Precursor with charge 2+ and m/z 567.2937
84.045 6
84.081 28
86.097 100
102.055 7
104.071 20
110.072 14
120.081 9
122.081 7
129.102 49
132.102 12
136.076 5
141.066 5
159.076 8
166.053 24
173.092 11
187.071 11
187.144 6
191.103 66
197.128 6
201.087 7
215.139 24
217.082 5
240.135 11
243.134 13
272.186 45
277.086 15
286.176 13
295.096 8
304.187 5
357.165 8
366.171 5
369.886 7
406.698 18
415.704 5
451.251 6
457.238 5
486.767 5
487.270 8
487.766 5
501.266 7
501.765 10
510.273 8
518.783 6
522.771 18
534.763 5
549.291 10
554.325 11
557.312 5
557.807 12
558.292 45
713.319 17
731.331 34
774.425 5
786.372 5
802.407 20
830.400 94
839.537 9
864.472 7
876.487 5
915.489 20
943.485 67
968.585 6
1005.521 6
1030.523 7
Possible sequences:
1. RETEGGTVLTA	strong, 90%
PTMs: none
Elemental formula: C46H80N14O19
Mass error: +0.4 ppm
Matched intensity: 59%
Backbone bonds with an ion: 4 of 10
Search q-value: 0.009
Peak labels: 84.045: imm E-H2O; 86.097: imm L/I; 102.055: imm E; 141.066: int GT-H2O; 159.076: int GT; 173.092: y2-H2O; 187.071: int EG; 187.144: int LT-CO; 191.103: y2; 197.128: int LT-H2O; 215.139: int LT; 286.176: y3-H2O; 304.187: y3; 357.165: b7-H2O^2+; 366.171: b7^2+; 406.698: b8-H2O^2+; 415.704: b8^2+; 522.771: b10^2+; 558.292: p-H2O^2+; 713.319: b7-H2O; 731.331: b7; 802.407: a8; 830.400: b8; 915.489: a9; 943.485: b9

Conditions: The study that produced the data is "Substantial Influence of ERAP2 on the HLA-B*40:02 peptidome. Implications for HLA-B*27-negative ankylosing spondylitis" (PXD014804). In terms of species, the sample is from Homo sapiens. The samples were not digested with a protease. Run on Q Exactive, fragmented with HCD.